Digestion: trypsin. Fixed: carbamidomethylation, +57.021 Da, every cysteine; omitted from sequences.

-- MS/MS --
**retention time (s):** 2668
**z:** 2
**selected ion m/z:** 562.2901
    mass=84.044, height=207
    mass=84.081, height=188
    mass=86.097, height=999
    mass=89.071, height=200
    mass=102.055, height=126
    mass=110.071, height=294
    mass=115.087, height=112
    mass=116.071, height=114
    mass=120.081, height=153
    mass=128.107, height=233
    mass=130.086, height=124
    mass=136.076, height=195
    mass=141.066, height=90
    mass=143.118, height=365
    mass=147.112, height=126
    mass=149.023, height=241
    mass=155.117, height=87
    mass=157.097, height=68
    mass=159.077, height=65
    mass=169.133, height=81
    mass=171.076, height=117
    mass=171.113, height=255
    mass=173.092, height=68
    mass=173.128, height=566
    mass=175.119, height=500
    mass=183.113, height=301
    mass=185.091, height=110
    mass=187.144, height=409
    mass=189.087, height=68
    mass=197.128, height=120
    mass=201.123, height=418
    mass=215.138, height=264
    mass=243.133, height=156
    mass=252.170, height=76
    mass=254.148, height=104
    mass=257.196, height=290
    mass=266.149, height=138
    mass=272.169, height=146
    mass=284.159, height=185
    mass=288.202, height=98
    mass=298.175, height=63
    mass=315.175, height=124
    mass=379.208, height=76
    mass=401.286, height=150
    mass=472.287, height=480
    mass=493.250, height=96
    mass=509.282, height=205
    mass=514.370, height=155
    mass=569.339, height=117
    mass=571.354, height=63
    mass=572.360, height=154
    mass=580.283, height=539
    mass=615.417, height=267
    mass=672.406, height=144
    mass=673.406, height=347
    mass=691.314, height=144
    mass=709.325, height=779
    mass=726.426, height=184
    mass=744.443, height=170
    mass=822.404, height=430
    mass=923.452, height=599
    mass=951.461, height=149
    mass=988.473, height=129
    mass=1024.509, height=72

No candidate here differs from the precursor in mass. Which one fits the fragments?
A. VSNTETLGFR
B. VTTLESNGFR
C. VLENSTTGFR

Choice B (VTTLESNGFR). b and y ion matches: 3 for A, 9 for B and 3 for C.

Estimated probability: 0.99
Annotated peaks:
E-H2O immonium: 84.044
L/I immonium: 86.097
E immonium: 102.055
F immonium: 120.081
a(2): 173.128
y(1): 175.119
b(2)-H2O: 183.113
int. TL-CO: 187.144
int. TL-H2O: 197.128
b(2): 201.123
int. TL: 215.138
int. LE: 243.133
b(3)-H2O: 284.159
y(3): 379.208
y(4): 493.250
y(5): 580.283
y(6)-H2O: 691.314
y(6): 709.325
y(7): 822.404
y(8): 923.452
y(9): 1024.509